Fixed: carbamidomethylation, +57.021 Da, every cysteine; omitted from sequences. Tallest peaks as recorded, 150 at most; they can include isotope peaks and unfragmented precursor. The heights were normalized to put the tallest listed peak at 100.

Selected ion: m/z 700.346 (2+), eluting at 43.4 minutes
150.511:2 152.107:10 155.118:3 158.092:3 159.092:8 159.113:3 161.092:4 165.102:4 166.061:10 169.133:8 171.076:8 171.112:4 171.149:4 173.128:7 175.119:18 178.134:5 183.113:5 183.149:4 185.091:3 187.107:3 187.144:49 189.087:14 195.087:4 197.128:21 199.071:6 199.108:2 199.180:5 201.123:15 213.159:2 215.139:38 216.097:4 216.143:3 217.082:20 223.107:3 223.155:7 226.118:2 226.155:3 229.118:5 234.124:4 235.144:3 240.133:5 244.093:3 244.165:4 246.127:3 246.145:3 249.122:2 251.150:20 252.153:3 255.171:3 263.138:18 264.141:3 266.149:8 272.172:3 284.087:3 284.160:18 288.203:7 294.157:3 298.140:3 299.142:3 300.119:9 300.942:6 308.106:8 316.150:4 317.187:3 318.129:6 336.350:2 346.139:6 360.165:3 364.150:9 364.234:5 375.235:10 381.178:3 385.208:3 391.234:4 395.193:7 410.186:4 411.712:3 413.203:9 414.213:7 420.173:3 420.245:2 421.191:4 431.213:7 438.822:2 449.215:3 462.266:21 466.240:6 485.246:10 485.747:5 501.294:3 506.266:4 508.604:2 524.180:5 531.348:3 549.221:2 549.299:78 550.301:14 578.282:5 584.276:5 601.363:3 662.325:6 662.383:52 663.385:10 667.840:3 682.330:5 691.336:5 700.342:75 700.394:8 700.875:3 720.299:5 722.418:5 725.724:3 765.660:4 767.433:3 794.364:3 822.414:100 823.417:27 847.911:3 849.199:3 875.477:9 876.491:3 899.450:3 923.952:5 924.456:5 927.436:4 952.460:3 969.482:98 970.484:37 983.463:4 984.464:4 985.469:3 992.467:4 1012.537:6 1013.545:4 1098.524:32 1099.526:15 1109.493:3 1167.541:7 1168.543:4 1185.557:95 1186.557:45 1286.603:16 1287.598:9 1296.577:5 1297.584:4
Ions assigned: 175.119 y1 +R, 288.203 y2 +L, 375.235 y3 +S, 462.266 y4 +S, 549.299 y5 +S, 662.383 y6 +I, 822.414 y7 +C, 411.712 y7^2, 969.482 y8 +F, 485.246 y8^2, 1098.524 y9 +E, 1185.557 y10 +S, 1286.603 y11 +T, 215.139 b2 +LT, 431.213 b4 +SE, 578.282 b5 +F, 158.092 y1-17, 952.460 y8-17, 1167.541 y10-18, 584.276 y10-18^2, 197.128 b2-18, 284.160 b3-18, 413.203 b4-18, 720.299 b6-18, 187.144 a2, 691.336 prec-18^2, 161.092 int. TS-28, 171.076 int. TS-18, 173.128 int. IS-28, 183.113 int. IS-18, 189.087 int. TS, 199.071 int. SE-18, 201.123 int. IS, 217.082 int. SE, 300.119 int. TSE-18, 308.106 int. FC, 318.129 int. TSE, 346.139 int. SEF-18, 364.150 int. SEF, 421.191 int. FCI, 524.180 int. SEFC, 216.143 b2 13C, 485.747 y8^2 13C, 550.301 y5 13C, 663.385 y6 13C, 823.417 y7 13C, 970.484 y8 13C, 1099.526 y9 13C, 1168.543 y10-18 13C, 1186.557 y10 13C, 1287.598 y11 13C
Rank 1: LTSEFCISSSLR
Confidence: confident
Order taken from the database: none

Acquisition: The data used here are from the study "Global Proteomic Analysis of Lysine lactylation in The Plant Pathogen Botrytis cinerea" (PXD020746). Conditions of this sample: organism: Botrytis cinerea; strain: B05.10; material: mycelium; genotype: wild type; medium: YEPD; extract: anti-lactyllysine enriched tryptic peptides. The proteins had been digested by trypsin. The measurements used Q Exactive HF as the mass spectrometer and HCD for fragmentation.